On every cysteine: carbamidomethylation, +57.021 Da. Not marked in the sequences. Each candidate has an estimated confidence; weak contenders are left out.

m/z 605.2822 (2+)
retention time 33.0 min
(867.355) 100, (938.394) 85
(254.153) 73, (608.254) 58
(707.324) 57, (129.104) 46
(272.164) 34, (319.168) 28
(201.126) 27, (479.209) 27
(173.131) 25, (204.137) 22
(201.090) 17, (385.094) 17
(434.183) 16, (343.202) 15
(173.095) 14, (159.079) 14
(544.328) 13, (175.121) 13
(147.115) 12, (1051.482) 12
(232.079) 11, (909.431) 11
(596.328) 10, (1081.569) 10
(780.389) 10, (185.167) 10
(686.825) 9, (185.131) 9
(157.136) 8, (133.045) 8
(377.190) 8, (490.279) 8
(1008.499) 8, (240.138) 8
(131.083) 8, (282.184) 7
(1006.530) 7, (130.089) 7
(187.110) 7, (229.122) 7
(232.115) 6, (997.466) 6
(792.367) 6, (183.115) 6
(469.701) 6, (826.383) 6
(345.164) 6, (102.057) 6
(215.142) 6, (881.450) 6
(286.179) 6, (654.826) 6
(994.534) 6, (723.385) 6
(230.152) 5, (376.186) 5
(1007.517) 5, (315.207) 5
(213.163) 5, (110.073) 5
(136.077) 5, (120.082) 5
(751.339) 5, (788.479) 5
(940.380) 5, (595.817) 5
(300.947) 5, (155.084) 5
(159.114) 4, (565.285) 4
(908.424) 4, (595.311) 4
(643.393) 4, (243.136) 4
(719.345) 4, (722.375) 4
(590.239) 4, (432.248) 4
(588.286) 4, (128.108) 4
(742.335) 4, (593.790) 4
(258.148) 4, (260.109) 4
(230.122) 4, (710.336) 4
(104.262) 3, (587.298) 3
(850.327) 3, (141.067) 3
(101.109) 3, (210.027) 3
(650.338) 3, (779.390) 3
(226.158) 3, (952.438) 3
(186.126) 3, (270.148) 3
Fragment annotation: 175.121: y1 +R, 479.209: y4 +CGS, 608.254: y5 +E, 707.324: y6 +V, 867.355: y7 +C, 434.183: y7^2, 938.394: y8 +A, 469.701: y8^2, 1051.482: y9 +L, 159.079: b2 +AS, 272.164: b3 +L, 343.202: b4 +A, 590.239: y5-H2O, 850.327: y7-NH3, 141.067: b2-H2O, 254.153: b3-H2O, 131.083: a2, 315.207: a4, 157.136: LA-CO internal, 173.131: SL-CO internal, 183.115: SL-H2O internal, 185.131: LA internal, 201.126: SL internal, 229.122: VE internal, 232.079: AC internal, 232.115: CV-CO internal, 260.109: CV internal, 345.164: LAC internal, 102.057: imm. E, 133.045: imm. C(cam)
Ranked matches: {"ASLACVECGSR": "99%"}
PTMs: only the fixed ones; Theoretical neutral mass: 1208.5278 Da; Explained intensity: 57%; Cleavages seen: 7 of 10; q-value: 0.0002; Protein: Large ribosomal subunit protein bL33 (rpmG, A0A1D2KGP9); Organism: Brochothrix thermosphacta; Observed mass: 1208.550 Da

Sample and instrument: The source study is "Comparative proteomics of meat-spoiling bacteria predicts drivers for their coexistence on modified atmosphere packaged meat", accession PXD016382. Experimental condition: material: bacterial cells; medium: meat simulation medium; time: exponential growth phase. Digestion was done with trypsin. Recorded with HCD fragmentation (instrument: Q Exactive HF-X).